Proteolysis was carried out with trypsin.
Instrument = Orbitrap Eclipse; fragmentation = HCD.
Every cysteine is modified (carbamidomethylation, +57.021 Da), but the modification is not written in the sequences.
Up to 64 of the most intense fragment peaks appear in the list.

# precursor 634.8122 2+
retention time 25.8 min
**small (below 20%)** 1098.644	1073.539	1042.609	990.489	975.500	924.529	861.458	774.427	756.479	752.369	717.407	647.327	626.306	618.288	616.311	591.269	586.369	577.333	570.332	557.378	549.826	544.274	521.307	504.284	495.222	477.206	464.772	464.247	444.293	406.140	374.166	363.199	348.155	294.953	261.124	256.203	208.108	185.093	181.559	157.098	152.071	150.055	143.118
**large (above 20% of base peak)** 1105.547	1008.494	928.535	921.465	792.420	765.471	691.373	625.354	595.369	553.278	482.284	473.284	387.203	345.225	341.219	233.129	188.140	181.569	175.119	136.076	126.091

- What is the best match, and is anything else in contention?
    YPSETNLTTSR, probability 0.99

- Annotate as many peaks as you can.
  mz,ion
136.076,immonium Y
175.119,y(1)
233.129,a(2)
261.124,b(2)
348.155,b(3)
363.199,y(3)
464.247,y(4)
544.274,y(10)-H2O²⁺
553.278,y(10)²⁺
577.333,y(5)
691.373,y(6)
792.420,y(7)
921.465,y(8)
990.489,y(9)-H2O
1008.494,y(9)
1105.547,y(10)

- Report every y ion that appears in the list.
  y1, y3, y4, y5, y6, y7, y8, y9 and y10.